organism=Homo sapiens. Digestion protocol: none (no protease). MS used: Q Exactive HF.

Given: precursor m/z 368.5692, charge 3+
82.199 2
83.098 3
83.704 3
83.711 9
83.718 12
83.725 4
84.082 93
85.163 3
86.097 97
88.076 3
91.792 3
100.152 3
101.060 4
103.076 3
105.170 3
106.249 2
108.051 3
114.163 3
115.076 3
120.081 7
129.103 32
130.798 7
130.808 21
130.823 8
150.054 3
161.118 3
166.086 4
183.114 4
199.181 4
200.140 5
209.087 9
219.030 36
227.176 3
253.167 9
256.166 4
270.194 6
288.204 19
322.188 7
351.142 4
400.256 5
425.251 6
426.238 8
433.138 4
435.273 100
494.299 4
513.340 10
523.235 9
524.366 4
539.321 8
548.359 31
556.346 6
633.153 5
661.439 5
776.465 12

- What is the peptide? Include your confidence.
  KAKDLILRF
Confidence: firm, 99%
Competing matches: none found

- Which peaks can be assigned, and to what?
  166.086 y1
322.188 y2
435.273 y3
548.359 y4
661.439 y5
776.465 y6
200.140 b2
556.346 b5
183.114 b2-NH3
425.251 b4-H2O
426.238 b4-NH3
539.321 b5-NH3
199.181 LI-CO internal
227.176 LI internal
270.194 LR internal
84.082 K-NH3 immonium
86.097 L/I immonium
120.081 F immonium

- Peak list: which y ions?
  y1, y2, y3, y4, y5 and y6.